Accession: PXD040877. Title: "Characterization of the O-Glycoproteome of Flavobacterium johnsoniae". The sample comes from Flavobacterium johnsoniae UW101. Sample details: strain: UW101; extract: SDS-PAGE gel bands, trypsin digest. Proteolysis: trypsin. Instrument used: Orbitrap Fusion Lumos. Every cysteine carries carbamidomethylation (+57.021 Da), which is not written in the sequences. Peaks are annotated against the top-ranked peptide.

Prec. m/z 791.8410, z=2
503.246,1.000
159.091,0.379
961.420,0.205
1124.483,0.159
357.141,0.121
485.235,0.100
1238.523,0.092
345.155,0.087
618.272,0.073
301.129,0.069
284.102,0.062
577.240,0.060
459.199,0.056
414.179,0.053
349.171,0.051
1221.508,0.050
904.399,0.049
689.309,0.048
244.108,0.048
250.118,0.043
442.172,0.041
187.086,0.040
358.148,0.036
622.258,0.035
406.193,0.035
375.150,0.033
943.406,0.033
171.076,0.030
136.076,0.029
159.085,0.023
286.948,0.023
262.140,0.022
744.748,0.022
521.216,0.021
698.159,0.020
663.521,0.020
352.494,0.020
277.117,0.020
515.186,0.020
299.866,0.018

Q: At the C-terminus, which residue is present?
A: K = lysine.

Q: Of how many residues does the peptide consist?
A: Peptide length = 15 residues.

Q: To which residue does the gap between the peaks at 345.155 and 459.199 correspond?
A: The spacing of 114.044 matches asparagine (N), whose residue mass is 114.043.

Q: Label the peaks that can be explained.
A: {"y2": 262.140, "y3": 349.171, "y4": 406.193, "y5": 503.246, "y6": 618.272, "y7": 689.309, "y9": 904.399, "y10": 961.420, "y11": 1124.483, "y12": 1238.523, "b3": 345.155, "b4": 459.199, "b5": 622.258, "y5-H2O": 485.235, "y10-H2O": 943.406, "y12-NH3": 1221.508, "b4-NH3": 442.172, "int(GW)": 244.108, "int(WN)": 301.129, "int(DPGS)": 357.141, "int(GWN)": 358.148, "int(GWNY)": 521.216, "immonium Y": 136.076, "immonium W": 159.091}

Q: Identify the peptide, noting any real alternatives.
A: TGWNYGNTADPGSDK (prob. 0.99)

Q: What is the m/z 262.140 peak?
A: The identity of the m/z 262.140 peak is y2: the last 2 residues (DK), charge 1+.

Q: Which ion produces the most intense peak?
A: For m/z 503.246, the assignment is y5: the last 5 residues (PGSDK), charge 1+.